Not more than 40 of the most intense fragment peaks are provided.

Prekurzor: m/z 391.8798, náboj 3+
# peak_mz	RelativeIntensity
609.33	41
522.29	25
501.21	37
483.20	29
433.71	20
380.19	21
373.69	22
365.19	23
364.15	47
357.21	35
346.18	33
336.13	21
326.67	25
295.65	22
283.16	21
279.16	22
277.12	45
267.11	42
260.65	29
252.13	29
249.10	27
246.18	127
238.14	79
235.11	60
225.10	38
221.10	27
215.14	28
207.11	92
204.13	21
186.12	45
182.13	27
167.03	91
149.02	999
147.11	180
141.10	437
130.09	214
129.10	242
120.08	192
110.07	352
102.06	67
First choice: [Carbamidomethyl]-KIEHSFEVK (prob. 0.65) or K[Carbamidomethyl]IEHSFEVK (prob. 0.15)
These differ only in where the modification sits.
Matched peaks, taking the likeliest candidate:
y1: 147.11
y2: 246.18
y4: 522.29
y5: 609.33
y6^2: 373.69
b1: 186.12
b4^2: 283.16
b5^2: 326.67
y1-H2O: 129.10
y1-NH3: 130.09
y3-H2O: 357.21
b2-H2O^2: 141.10
internal SF-CO: 207.11
internal HS: 225.10
internal SF: 235.11
internal EH-H2O: 249.10
internal EH: 267.11
internal FE: 277.12
internal SFE: 364.15
internal IEH: 380.19
internal EHSF: 501.21
immonium E: 102.06
immonium H: 110.07
immonium F: 120.08

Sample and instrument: Species of origin: Rattus norvegicus. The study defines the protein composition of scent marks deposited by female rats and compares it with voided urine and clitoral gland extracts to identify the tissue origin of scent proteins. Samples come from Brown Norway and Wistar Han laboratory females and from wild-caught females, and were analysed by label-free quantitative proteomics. Sample conditions: method: nanoLC-MS/MS, data-dependent acquisition, label-free. Proteolytic enzyme: trypsin.